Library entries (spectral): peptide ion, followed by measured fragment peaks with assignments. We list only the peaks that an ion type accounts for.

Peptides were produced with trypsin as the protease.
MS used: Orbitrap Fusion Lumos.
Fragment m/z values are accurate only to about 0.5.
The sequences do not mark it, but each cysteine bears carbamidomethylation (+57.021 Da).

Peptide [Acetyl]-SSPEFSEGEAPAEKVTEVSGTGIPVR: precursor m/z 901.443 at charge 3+
314.22 15 b3
371.24 26 y3
443.30 22 b4 or y9 2+
541.41 20 y5
590.29 16 b5
642.38 19 y6
671.72 13 b13-H2O 2+ or y13 2+
699.45 49 y7
786.50 65 y8
820.68 54 y16 2+
856.27 42 y17 2+
868.56 28 y9-NH3
885.55 52 y9
895.59 25 p-H2O 3+
920.58 16 y18 2+
949.26 49 y19 2+
1004.67 15 y20-H2O 2+
1013.70 61 y20 2+
1014.61 25 y10
1115.62 100 y11
1121.83 15 y22-H2O 2+
1130.92 46 y22 2+
1160.62 20 b11
1195.41 21 y23 2+
1214.73 54 y12
1243.79 23 y24 2+
1255.81 14 b25-H2O 2+
1342.82 26 y13
1471.92 16 y14
1587.75 17 b15
1639.88 28 y16
Est. probability: 0.99

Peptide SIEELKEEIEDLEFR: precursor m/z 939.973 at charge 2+
173.18 9 a2
201.18 8 b2
322.25 9 y2
330.27 12 b3
459.18 22 b4
564.33 17 y4
572.37 9 b5
654.45 15 y10 2+
679.36 14 y5
775.69 12 y12 2+
808.45 27 y6
811.54 8 b7-H2O
829.52 21 b7
839.95 17 y13 2+
921.57 38 y7
930.90 19 p-H2O 2+
958.44 18 b8
1032.59 11 y8-H2O
1050.58 44 y8
1071.70 8 b9
1161.59 19 y9-H2O
1179.59 100 y9
1289.68 10 y10-H2O
1307.70 85 y10
1315.69 10 b11
1420.82 31 y11
1549.92 14 y12
1678.87 16 y13
Est. probability: 0.99

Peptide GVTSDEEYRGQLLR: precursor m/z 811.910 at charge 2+
175.19 19 y1
258.26 5 b3
401.43 6 y3
453.35 29 y7 2+
518.04 22 y8 2+
529.47 5 y4
582.48 100 y9 2+
586.51 26 y5
640.02 7 y10 2+
683.64 9 y11 2+
734.10 15 y12 2+
803.27 88 p-H2O 2+
888.57 22 y7-NH3
905.61 9 y7
1017.62 20 y8-NH3
1037.51 15 b9
1066.50 6 a10
1094.57 5 b10
1146.63 20 y9-NH3
1222.58 15 b11
1261.66 24 y10-NH3
1307.67 7 a12
1335.66 19 b12
1348.70 35 y11-NH3
1420.77 33 a13
1430.81 6 b13-H2O
1448.79 78 b13
1466.76 16 y12
Est. probability: 0.99